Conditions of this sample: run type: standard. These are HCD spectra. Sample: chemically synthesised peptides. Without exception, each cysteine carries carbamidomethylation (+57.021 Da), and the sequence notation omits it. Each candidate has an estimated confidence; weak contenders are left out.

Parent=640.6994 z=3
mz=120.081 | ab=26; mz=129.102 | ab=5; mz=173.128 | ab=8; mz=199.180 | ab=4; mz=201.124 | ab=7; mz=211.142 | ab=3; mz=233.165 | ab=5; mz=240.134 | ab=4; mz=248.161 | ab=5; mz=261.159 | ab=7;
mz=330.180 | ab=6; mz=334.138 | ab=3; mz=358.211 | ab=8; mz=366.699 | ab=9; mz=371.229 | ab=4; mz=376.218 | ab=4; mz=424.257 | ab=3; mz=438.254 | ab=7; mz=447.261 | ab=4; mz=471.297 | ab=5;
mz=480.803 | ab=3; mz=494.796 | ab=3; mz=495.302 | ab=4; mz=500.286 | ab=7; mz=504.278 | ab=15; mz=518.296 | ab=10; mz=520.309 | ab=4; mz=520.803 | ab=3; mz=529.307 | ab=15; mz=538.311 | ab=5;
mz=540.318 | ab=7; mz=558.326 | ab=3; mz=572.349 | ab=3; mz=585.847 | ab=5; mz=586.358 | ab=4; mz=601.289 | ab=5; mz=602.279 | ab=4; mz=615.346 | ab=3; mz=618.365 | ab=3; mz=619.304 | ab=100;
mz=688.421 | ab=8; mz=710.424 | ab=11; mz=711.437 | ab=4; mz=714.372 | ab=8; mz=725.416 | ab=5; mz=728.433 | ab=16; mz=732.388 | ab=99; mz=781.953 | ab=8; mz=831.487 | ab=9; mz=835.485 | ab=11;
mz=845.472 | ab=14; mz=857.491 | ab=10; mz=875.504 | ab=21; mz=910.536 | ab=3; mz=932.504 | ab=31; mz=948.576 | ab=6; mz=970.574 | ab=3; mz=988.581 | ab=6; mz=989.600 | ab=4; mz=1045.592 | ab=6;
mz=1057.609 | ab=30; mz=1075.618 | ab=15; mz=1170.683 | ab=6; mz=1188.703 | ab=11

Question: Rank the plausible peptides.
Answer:
1. EKLFPLFLSILDGAQTK	secure, 99%

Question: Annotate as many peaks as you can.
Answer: y2 at 248.161; y3 at 376.218; y4 at 447.261; y5 at 504.278; y6 at 619.304; y7 at 732.388; y7++ at 366.699; y8 at 845.472; y9 at 932.504; y10 at 1045.592; b3 at 371.229; b4 at 518.296; b5 at 615.346; b6 at 728.433; b7 at 875.504; b7++ at 438.254; b8 at 988.581; b8++ at 494.796; b9 at 1075.618; b9++ at 538.311; b10 at 1188.703; y1-H2O at 129.102; y3-H2O at 358.211; y6-H2O at 601.289; y6-NH3 at 602.279; y7-H2O at 714.372; b2-H2O at 240.134; b4-H2O at 500.286; b6-H2O at 710.424; b7-H2O at 857.491; b8-H2O at 970.574; b9-H2O at 1057.609; b9-H2O++ at 529.307; b10-H2O at 1170.683; b10-H2O++ at 585.847; internal-LS-CO at 173.128; internal-LS at 201.124; internal-PL at 211.142; internal-LF-CO at 233.165; internal-LF at 261.159; internal-LFPL at 471.297; internal-PLFLS at 558.326; imm(F) at 120.081; b8++ M+1 at 495.302

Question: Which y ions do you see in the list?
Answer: y2, y3, y4, y5, y6, y7, y8, y9 and y10.

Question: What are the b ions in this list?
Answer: b3, b4, b5, b6, b7, b8, b9 and b10.